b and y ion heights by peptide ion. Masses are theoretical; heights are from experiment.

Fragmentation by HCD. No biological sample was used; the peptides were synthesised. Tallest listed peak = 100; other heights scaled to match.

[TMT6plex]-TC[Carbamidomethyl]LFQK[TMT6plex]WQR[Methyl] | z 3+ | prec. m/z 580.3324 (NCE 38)
189.135:100 = y1
317.193:11 = y2
331.218:21 = b1
430.769:7 = y4^2+
491.249:44 = b2
494.798:5 = y5^2+
503.272:13 = y3
568.332:14 = y6^2+
604.333:47 = b3
618.862:82 = b6^2+
624.874:11 = y7^2+
704.890:31 = y8^2+
711.902:26 = b7^2+
751.401:21 = b4
775.931:39 = b8^2+
879.460:12 = b5
988.589:4 = y5
1135.657:5 = y6
1248.741:3 = y7

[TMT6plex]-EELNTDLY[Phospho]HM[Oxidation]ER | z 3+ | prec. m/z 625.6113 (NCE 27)
175.119:27 = y1
294.632:35 = y4^2+
304.162:11 = y2
359.213:7 = b1
416.146:37 = y5^2+
451.197:24 = y3
472.688:100 = y6^2+
488.255:31 = b2
530.202:32 = y7^2+
580.726:47 = y8^2+
588.256:55 = y4
601.339:49 = b3
637.747:13 = y9^2+
694.289:7 = y10^2+
712.818:15 = b9^2+
715.382:63 = b4
786.336:10 = b10^2+
816.430:18 = b5
831.286:49 = y5
850.857:29 = b11^2+
931.457:90 = b6
944.370:26 = y6
1044.541:15 = b7
1059.396:18 = y7
1160.444:10 = y8
1287.571:13 = b8

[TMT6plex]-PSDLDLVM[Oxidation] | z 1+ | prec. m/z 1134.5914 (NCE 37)
166.053:1 = y1
414.255:4 = b2
529.282:49 = b3
642.366:9 = b4
757.393:100 = b5
870.477:30 = b6
969.545:11 = b7

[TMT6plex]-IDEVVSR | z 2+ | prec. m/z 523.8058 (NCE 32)
175.119:100 = y1
262.151:5 = y2
343.254:18 = b1
361.219:6 = y3
458.281:51 = b2
460.288:27 = y4
587.324:37 = b3
589.330:54 = y5
686.392:56 = b4
704.357:23 = y6
785.461:52 = b5
872.493:37 = b6

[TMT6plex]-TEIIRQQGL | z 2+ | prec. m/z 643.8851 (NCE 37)
132.102:15 = y1
189.123:19 = y2
317.182:7 = y3
331.218:27 = b1
421.768:40 = b5^2+
445.241:4 = y4
460.260:67 = b2
485.798:11 = b6^2+
549.827:17 = b7^2+
573.345:100 = b3
578.338:16 = b8^2+
601.342:15 = y5
686.429:60 = b4
714.426:16 = y6
827.510:26 = y7
842.530:8 = b5
956.552:18 = y8
970.588:2 = b6

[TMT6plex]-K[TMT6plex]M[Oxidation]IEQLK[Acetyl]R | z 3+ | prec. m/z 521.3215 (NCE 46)
175.119:100 = y1
294.218:29 = b1^2+
345.224:11 = y2
367.735:8 = b2^2+
424.277:5 = b3^2+
458.309:12 = y3
488.799:13 = b4^2+
552.828:9 = b5^2+
586.367:38 = y4
587.428:4 = b1
609.370:2 = b6^2+
715.410:22 = y5
828.494:13 = y6

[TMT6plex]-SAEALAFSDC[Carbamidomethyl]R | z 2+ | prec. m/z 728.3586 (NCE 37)
175.119:12 = y1
317.202:12 = b1
335.150:100 = y2
388.239:9 = b2
450.177:2 = y3
517.282:26 = b3
537.209:2 = y4
588.319:34 = b4
684.277:3 = y5
701.403:27 = b5
755.314:5 = y6
772.440:26 = b6
868.398:3 = y7
919.509:5 = b7
939.435:10 = y8
1006.541:2 = b8
1068.478:4 = y9
1121.568:12 = b9
1139.515:6 = y10

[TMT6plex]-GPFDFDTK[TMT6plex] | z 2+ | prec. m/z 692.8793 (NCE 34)
287.192:35 = b1
376.276:18 = y1
384.244:2 = b2
477.323:100 = y2
531.313:8 = b3
549.787:4 = y7^2+
592.350:11 = y3
646.340:65 = b4
739.419:39 = y4
793.408:4 = b5
854.446:6 = y5
908.435:33 = b6
1001.514:2 = y6
1009.483:3 = b7
1098.567:10 = y7